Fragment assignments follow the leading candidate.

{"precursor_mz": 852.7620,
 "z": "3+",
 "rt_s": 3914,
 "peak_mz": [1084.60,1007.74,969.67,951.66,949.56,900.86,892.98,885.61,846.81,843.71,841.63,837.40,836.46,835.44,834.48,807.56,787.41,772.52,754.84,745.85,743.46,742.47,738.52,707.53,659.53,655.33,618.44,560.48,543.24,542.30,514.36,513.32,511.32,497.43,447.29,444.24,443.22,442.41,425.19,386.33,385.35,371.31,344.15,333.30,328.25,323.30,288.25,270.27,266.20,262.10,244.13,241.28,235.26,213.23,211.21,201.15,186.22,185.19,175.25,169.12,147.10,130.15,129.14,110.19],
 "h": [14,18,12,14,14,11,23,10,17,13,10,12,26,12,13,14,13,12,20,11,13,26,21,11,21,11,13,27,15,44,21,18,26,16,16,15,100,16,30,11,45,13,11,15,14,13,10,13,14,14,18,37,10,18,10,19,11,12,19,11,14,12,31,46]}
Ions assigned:
- imm(H), 110.19
- y1-H2O, 129.14
- y1, 147.10
- y2 or b4++, 262.10
- b2, 323.30
- y3, 333.30
- b7++ or y8++, 443.22
- y4, 447.29
- b8++, 511.32
- y5, 560.48
- y6, 659.53
- y7, 772.52
- b6, 787.41
- b14++, 836.46
- y8 or y16++, 885.61
- b15++, 892.98
- b16++, 949.56
Top hit: HK(+57.02)AEYTPHVDTGDYIIVLNADK (tentative); else H(+57.02)KAEYTPHVDTGDYIIVLNADK (doubtful); else HKAE(+57.02)YTPHVDTGDYIIVLNADK (doubtful); else HKAEYTPH(+57.02)VDTGDYIIVLNADK (doubtful)
Observed mass: 2555.264 Da

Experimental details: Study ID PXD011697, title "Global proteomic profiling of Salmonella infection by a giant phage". Recorded for this sample: organism: Salmonella enterica serovar Typhimurium; material: cells; medium: M9CA medium with glucose. The peptides result from digestion with trypsin. The experiment used Orbitrap Fusion Lumos as its mass spectrometer. Low-resolution MS/MS; allow 0.5 m/z on fragment masses.